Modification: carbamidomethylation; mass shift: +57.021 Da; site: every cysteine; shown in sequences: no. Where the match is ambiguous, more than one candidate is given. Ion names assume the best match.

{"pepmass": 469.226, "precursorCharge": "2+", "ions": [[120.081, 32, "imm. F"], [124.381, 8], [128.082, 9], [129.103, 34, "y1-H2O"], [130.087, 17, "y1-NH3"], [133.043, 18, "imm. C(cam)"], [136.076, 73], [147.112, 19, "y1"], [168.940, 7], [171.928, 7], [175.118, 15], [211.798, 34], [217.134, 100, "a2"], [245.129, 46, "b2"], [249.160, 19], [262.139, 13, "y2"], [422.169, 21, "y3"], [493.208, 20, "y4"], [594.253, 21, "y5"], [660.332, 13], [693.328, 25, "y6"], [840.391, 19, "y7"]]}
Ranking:
  PFVTACDK - 0.99
Modified residues: only the fixed ones
Matched intensity: 68%
Bond coverage: 7 of 7
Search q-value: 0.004
Protein: NYN domain-containing protein (H16_A3546, Q0K5W6)
Residues: 134-141
Organism: Cupriavidus necator

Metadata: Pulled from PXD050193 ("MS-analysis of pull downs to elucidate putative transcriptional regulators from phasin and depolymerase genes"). Sample source (organism): Cupriavidus necator H16. Promoter pull-down assays with crude protein extracts of a Ralstonia eutropha (Cupriavidus necator) H16-derived PHA copolymer-producing strain were used to find putative transcriptional regulators of the phasin gene phaP1 and the depolymerase genes phaZ3 and phaZ5. Extracts came from the growth phase (24 h, basal PHA) and the PHA-accumulation phase (72 h) on canola oil. Experimental condition: strain: Re2058/pCB113 (derived from H16); material: promoter pull-down eluate from crude protein extract; medium: mineral salts medium with canola oil and urea; treatment: promoter DNA pull-down. Enzyme used for proteolysis: trypsin. Instrument used: Q Exactive HF. The peak lists were processed by MaxQuant, which moves fragments of known charge to their 1+ m/z.